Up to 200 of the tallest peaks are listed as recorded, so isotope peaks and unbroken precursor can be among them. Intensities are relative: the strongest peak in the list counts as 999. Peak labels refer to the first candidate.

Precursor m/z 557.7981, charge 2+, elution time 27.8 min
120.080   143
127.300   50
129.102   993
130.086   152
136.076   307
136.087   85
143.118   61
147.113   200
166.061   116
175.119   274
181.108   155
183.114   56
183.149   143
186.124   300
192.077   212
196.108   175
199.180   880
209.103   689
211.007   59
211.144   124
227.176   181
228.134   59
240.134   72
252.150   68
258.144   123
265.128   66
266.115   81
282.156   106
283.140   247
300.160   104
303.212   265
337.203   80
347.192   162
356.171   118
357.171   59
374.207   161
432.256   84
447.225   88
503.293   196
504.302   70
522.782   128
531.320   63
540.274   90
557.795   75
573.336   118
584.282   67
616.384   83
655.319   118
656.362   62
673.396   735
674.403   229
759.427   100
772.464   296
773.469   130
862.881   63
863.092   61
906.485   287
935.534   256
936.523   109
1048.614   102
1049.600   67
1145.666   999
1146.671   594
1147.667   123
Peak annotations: {"129.102": "y(1)-H2O", "209.103": "b(2)", "906.485": "y(8)", "147.113": "y(1)", "347.192": "y(3)", "181.108": "a(2)", "130.086": "y(1)-NH3", "120.080": "imm(F)", "258.144": "y(2)-H2O", "356.171": "b(3)", "655.319": "b(6)", "759.427": "y(7)", "447.225": "internal-FLDA", "557.795": "precursor++", "584.282": "b(5)", "357.171": "b(3) M+1"}
Top hit: AHFLDAIAEK (secure, 99%)
Modifications: none; Backbone bonds with an ion: 6 of 9; Observed mass: 1113.582 Da; Order taken from the database: A1-H2, L4-D5, A8-E9

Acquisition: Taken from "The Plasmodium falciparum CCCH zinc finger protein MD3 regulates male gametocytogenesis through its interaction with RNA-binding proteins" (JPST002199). Proteins were cut into peptides with trypsin. Ions fragmented via HCD.